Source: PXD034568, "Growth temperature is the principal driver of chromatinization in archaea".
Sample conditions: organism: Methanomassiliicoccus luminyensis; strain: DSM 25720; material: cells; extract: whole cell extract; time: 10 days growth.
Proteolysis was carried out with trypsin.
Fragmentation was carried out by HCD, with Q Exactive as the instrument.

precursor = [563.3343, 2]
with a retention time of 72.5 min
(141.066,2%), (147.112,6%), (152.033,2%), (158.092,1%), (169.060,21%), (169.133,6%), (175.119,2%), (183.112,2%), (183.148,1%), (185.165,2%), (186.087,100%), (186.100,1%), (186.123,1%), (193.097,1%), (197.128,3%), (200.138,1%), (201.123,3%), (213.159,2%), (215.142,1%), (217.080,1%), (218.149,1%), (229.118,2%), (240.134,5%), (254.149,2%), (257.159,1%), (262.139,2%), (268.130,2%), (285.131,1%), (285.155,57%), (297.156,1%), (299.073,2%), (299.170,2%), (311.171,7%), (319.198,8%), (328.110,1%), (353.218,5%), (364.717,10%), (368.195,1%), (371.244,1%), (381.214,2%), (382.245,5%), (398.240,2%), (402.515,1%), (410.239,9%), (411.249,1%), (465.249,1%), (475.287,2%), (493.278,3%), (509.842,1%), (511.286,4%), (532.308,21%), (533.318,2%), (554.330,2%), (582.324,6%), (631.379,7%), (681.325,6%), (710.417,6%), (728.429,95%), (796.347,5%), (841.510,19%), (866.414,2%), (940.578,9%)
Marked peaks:
186.087 → b2
728.429 → y8
285.155 → b3
169.060 → b2-17
532.308 → y6
841.510 → y9
364.717 → y8^2
940.578 → y10
410.239 → int(PVGGV)
319.198 → y3
311.171 → int(PVGG)
631.379 → y7
147.112 → y1
169.133 → int(PV-28)
710.417 → y8-18
511.286 → int(PVGGVT)
197.128 → int(PV)
201.123 → y2-17
381.214 → b4-17
254.149 → int(PVG)
398.240 → b4
185.165 → int(VL-28)
475.287 → y5
554.330 → p-18^2
268.130 → b3-17
213.159 → int(VL)
158.092 → a2
218.149 → y2
257.159 → a3
200.138 → y2-18
Candidate: GQVLPVGGVTAK, very high
Elemental formula: C50H88N14O15
Bonds covered: 9 of 11
From protein: Archaeal Lon protease (MMINT_15280, R9T805)
Residues whose order the peaks leave open: G1-Q2, G8-V9